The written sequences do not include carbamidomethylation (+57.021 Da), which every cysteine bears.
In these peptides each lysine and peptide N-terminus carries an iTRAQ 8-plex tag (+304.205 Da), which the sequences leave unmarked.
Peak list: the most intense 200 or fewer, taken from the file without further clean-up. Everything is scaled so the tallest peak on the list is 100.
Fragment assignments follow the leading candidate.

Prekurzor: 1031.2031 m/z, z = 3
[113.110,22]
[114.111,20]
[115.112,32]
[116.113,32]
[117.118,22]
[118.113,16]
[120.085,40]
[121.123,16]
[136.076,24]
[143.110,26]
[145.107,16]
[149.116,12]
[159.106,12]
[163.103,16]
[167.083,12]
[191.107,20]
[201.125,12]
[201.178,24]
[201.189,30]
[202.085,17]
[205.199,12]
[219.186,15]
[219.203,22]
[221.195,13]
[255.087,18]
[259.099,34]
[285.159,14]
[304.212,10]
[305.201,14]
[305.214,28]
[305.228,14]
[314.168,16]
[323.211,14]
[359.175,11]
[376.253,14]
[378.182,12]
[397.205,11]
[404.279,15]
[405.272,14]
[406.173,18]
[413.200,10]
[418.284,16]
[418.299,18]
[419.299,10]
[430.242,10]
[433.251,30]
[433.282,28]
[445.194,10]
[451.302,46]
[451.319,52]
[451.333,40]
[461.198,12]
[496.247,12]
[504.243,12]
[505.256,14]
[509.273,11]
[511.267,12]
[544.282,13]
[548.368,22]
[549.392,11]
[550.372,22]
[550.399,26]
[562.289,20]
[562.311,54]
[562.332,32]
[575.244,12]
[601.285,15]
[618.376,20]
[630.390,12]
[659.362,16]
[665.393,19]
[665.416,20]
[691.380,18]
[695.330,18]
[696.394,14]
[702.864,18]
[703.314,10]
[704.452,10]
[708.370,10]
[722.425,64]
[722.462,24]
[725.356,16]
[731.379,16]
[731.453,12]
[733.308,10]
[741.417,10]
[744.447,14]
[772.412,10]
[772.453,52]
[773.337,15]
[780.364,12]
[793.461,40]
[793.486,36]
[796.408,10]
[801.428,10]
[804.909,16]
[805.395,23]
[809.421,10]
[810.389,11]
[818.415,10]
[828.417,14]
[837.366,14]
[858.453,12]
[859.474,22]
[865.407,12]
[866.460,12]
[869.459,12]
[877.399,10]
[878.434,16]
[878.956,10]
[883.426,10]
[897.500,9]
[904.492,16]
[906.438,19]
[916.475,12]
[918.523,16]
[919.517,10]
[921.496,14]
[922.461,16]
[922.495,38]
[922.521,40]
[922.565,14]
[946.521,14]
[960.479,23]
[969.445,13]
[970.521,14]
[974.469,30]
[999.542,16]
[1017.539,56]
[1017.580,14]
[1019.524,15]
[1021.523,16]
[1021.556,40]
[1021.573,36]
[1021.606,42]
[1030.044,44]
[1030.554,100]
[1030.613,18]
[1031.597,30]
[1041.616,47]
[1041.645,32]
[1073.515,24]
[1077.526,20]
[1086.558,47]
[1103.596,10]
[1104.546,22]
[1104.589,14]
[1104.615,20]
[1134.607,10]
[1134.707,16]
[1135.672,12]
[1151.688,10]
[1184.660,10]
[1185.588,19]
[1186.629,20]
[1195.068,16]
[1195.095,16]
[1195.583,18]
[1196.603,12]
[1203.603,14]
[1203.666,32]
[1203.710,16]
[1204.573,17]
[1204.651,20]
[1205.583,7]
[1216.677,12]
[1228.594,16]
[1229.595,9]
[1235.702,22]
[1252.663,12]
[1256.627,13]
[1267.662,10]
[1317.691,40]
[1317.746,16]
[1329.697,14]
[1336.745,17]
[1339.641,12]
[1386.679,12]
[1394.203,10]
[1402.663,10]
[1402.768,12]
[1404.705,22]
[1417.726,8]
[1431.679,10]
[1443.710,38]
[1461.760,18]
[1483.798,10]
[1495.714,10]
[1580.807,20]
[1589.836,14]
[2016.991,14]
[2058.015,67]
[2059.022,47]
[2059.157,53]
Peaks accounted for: [(113.110, "reporter ion"), (114.111, "reporter ion"), (115.112, "reporter ion"), (116.113, "reporter ion"), (117.118, "reporter ion"), (118.113, "reporter ion"), (121.123, "reporter ion"), (405.272, "a1"), (451.319, "y1"), (562.311, "b2"), (659.362, "b3"), (665.416, "y3"), (722.425, "y4"), (744.447, "a4"), (772.453, "b4"), (793.461, "y5"), (859.474, "b5"), (878.956, "y14-H2O^2"), (904.492, "y6-H2O"), (922.521, "y6"), (946.521, "b6"), (999.542, "b7-H2O"), (1017.539, "b7"), (1021.573, "y7"), (1086.558, "b8-H2O"), (1104.589, "b8"), (1186.629, "b9-NH3"), (1203.666, "b9"), (1235.702, "y9"), (1317.691, "b10"), (1336.745, "y10"), (1404.705, "b11"), (1443.710, "b12-H2O"), (1461.760, "b12"), (1483.798, "y11")]
Candidate sequences:
- QEPISSASVNSGFFTTLVEAGDVK, high
Modified residues: only the fixed ones
Formula: C123[13C]14H219N33[15N]2O45
Monoisotopic mass: 3090.6335 Da
Mass error: -14.9 ppm
Bond coverage: 20 of 23
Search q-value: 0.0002
Protein match: Calcineurin-like phosphoesterase domain-containing protein (Ahy_B06g081635, A0A444YLN6)
Position in protein: 262-285

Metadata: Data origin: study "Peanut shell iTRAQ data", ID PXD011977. Sample species: Arachis hypogaea. Digestion: trypsin. The instrument in this experiment was TripleTOF 5600.